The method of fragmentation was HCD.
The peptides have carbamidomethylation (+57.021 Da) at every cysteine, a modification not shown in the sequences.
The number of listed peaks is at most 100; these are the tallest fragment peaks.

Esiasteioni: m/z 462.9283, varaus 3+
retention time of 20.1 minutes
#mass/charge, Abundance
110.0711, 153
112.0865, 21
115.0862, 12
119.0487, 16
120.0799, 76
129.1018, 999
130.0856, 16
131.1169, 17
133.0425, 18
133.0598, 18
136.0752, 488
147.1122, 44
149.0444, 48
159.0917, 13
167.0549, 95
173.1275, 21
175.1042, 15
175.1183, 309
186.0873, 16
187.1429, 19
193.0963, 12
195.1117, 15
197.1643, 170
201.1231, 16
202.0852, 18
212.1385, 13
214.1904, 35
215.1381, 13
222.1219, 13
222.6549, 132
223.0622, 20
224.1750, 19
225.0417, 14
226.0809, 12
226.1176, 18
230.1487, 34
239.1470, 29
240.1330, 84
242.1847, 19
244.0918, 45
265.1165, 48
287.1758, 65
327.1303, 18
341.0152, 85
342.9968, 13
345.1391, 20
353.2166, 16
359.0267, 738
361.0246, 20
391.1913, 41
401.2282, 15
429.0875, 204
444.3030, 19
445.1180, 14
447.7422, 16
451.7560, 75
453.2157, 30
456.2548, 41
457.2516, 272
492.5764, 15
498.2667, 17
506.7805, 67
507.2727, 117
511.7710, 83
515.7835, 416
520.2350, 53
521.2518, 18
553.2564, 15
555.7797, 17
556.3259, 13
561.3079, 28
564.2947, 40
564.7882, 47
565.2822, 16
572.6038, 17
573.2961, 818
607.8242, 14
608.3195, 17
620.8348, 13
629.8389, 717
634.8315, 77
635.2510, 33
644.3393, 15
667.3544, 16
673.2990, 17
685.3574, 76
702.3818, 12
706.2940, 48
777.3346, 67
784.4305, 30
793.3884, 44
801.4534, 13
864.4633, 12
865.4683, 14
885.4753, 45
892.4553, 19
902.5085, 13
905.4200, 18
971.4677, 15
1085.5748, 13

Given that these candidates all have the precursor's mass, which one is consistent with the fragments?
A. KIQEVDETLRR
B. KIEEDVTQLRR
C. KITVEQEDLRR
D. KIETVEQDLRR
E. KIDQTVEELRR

KIDQTVEELRR, choice E. Matched b and y ions: 6 for A, 6 for B, 6 for C, 6 for D and 13 for E.

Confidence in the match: 0.99
Peak labels: y1 = 175.1183 | y3 = 444.3030 | y3(2+) = 222.6549 | y4(2+) = 287.1758 | y5 = 702.3818 | y6 = 801.4534 | y6(2+) = 401.2282 | y7 = 902.5085 | y7(2+) = 451.7560 | y8(2+) = 515.7835 | y9(2+) = 573.2961 | y10(2+) = 629.8389 | b2 = 242.1847 | y5-NH3 = 685.3574 | y6-NH3 = 784.4305 | y7-NH3 = 885.4753 | y8-H2O(2+) = 506.7805 | y8-NH3(2+) = 507.2727 | y9-H2O(2+) = 564.2947 | y9-NH3(2+) = 564.7882 | y10-H2O(2+) = 620.8348 | b2-H2O = 224.1750 | a2 = 214.1904 | prec-NH3(3+) = 457.2516 | int(TV-CO) = 173.1275 | int(TV) = 201.1231 | int(DQ) = 244.0918 | int(DQT-H2O) = 327.1303 | int(DQT) = 345.1391 | Imm-R-NH3 = 112.0865